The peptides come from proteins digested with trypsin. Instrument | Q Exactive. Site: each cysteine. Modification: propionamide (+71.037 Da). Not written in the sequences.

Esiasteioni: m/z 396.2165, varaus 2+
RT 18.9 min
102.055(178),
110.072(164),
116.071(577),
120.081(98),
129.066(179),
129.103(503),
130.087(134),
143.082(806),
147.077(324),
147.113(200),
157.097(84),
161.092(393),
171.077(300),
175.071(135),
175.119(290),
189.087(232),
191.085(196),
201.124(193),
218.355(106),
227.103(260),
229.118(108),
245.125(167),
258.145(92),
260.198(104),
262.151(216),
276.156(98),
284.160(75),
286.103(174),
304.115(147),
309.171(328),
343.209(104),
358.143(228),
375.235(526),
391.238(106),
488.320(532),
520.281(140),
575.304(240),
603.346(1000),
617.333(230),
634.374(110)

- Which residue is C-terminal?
  It is arginine (R).

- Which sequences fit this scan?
  1. STDIISR, probability 99%

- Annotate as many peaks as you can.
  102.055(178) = unassigned,
110.072(164) = unassigned,
116.071(577) = unassigned,
120.081(98) = unassigned,
129.066(179) = unassigned,
129.103(503) = unassigned,
130.087(134) = unassigned,
143.082(806) = unassigned,
147.077(324) = unassigned,
147.113(200) = unassigned,
157.097(84) = unassigned,
161.092(393) = a2,
171.077(300) = b2-H2O,
175.071(135) = unassigned,
175.119(290) = y1,
189.087(232) = b2,
191.085(196) = unassigned,
201.124(193) = unassigned,
218.355(106) = unassigned,
227.103(260) = unassigned,
229.118(108) = unassigned,
245.125(167) = y2-NH3,
258.145(92) = unassigned,
260.198(104) = unassigned,
262.151(216) = y2,
276.156(98) = unassigned,
284.160(75) = unassigned,
286.103(174) = b3-H2O,
304.115(147) = b3,
309.171(328) = unassigned,
343.209(104) = unassigned,
358.143(228) = unassigned,
375.235(526) = y3,
391.238(106) = unassigned,
488.320(532) = y4,
520.281(140) = unassigned,
575.304(240) = unassigned,
603.346(1000) = y5,
617.333(230) = unassigned,
634.374(110) = unassigned

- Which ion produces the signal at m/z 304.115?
  Assignment for m/z 304.115: b3, i.e. the first 3 residues (STD), charge 1+.

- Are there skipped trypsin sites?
  No missed cleavages.

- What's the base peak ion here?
  At m/z 603.346 the ion is y5, which denotes the last 5 residues (DIISR), charge 1+.

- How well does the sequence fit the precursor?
  The computed m/z is 396.2165; the error is therefore 0.0 ppm.